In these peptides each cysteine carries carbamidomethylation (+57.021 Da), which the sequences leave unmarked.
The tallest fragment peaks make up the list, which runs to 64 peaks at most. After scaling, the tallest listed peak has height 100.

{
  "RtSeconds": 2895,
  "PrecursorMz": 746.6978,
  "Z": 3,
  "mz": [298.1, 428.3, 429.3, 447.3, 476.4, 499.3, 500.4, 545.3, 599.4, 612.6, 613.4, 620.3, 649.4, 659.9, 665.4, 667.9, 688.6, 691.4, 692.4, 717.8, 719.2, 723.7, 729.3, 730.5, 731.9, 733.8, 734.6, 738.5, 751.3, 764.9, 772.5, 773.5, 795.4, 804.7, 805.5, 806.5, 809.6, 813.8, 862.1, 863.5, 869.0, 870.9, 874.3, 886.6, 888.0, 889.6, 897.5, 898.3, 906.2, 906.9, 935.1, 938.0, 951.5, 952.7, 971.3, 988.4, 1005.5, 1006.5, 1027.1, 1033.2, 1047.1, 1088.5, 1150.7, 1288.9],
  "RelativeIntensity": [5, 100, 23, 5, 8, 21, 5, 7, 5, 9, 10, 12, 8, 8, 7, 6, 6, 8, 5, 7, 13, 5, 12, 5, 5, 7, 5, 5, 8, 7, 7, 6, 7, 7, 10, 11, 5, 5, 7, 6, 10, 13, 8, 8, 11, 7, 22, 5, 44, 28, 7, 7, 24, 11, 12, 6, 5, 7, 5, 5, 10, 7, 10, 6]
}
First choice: APEGFFVNPEAQPVSYDKDK
Assignment confidence: 90%
Calculated monoisotopic mass: 2237.0641 Da
Precursor error: +3.4 ppm
Cleavages seen: 5 of 19
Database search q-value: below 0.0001
Order taken from the database: A1-E3, G4-F5, V7-E10, A11-Q12, P13-K20
Labelled peaks:
b3	298.1
y8++	476.4
b6	649.4
y14++	795.4
y15++	869.0
y8	951.5
y8 13C	952.7
y17++	971.3
b10	1088.5
y10	1150.7

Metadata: Derived from Cutibacterium granulosum DSM 20700. Enzyme: trypsin. These are CID spectra acquired on Orbitrap Fusion Lumos. Fragments were measured at unit resolution, so match them within 0.5 m/z.